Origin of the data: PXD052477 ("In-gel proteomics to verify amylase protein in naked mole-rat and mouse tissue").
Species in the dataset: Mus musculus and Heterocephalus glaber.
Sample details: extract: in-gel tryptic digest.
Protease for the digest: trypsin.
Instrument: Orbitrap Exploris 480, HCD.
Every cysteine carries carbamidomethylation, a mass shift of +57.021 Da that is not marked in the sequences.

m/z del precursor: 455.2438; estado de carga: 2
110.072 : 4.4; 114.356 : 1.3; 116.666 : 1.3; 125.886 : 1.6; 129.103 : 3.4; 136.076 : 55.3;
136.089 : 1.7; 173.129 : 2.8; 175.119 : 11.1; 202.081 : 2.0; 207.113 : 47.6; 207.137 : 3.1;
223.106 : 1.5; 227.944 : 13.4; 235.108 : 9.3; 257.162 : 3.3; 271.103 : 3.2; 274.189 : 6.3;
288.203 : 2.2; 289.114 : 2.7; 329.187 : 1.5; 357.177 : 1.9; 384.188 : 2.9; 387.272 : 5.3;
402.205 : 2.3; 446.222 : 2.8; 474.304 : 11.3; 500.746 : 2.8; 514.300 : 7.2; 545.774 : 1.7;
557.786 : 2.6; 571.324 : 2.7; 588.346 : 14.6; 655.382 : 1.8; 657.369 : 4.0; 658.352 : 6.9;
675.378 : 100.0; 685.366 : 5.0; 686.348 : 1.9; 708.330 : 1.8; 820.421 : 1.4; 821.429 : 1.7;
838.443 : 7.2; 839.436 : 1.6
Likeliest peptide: AYSNSIVR (confidence 99%)
Modified residues: none
Theoretical neutral mass: 908.4716 Da
Precursor mass error: +1.6 ppm
Matched intensity: 79%
Species: Mus musculus
Neutral mass: 908.473 Da
Order taken from the database: none
Labelled peaks:
110.072 : 4.4 = none; 114.356 : 1.3 = none; 116.666 : 1.3 = none; 125.886 : 1.6 = none; 129.103 : 3.4 = none; 136.076 : 55.3 = imm. Y;
136.089 : 1.7 = none; 173.129 : 2.8 = none; 175.119 : 11.1 = y1; 202.081 : 2.0 = SN internal; 207.113 : 47.6 = a2; 207.137 : 3.1 = none;
223.106 : 1.5 = none; 227.944 : 13.4 = none; 235.108 : 9.3 = b2; 257.162 : 3.3 = y2-NH3; 271.103 : 3.2 = SNS-H2O internal; 274.189 : 6.3 = y2;
288.203 : 2.2 = none; 289.114 : 2.7 = SNS internal; 329.187 : 1.5 = y6-H2O^2; 357.177 : 1.9 = none; 384.188 : 2.9 = none; 387.272 : 5.3 = y3;
402.205 : 2.3 = none; 446.222 : 2.8 = none; 474.304 : 11.3 = y4; 500.746 : 2.8 = none; 514.300 : 7.2 = none; 545.774 : 1.7 = none;
557.786 : 2.6 = none; 571.324 : 2.7 = y5-NH3; 588.346 : 14.6 = y5; 655.382 : 1.8 = none; 657.369 : 4.0 = y6-H2O; 658.352 : 6.9 = y6-NH3;
675.378 : 100.0 = y6; 685.366 : 5.0 = none; 686.348 : 1.9 = none; 708.330 : 1.8 = none; 820.421 : 1.4 = none; 821.429 : 1.7 = none;
838.443 : 7.2 = y7; 839.436 : 1.6 = none